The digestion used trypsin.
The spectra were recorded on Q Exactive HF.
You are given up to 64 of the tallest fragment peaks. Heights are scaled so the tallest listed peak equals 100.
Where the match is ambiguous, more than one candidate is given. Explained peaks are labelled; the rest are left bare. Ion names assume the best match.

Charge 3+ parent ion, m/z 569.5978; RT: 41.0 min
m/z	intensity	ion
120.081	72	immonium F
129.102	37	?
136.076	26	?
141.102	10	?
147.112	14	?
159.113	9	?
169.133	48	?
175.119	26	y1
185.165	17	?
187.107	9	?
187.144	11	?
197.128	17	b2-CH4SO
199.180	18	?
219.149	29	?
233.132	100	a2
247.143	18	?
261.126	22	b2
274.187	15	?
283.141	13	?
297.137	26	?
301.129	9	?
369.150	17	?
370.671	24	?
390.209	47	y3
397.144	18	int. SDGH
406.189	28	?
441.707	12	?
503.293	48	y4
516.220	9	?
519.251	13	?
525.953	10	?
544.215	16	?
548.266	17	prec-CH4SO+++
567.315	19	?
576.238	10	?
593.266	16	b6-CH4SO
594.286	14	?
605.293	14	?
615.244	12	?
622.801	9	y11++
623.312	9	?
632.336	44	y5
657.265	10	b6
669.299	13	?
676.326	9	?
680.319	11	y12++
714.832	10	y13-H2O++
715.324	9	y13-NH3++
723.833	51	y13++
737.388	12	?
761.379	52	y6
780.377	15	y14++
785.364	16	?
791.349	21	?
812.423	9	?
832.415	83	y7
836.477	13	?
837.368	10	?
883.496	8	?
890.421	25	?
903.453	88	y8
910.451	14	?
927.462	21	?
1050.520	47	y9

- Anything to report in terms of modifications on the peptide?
  Affirmative: oxidation on M1.

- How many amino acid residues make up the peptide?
  Peptide length = 15 residues.

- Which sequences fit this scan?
  M(+15.99)LSDGHFAAEEISQR - near certain, 99%

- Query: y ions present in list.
  y1, y3, y4, y5, y6, y7, y8, y9, y11, y12, y13 and y14.

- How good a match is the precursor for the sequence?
  Theory gives m/z 569.5983; the error is then -0.8 ppm.

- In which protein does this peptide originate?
  Spectrin alpha chain (A0A7M7IPM5), residues 855 to 869 (other genes whose proteins hold it: 1).

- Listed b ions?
  b2 and b6.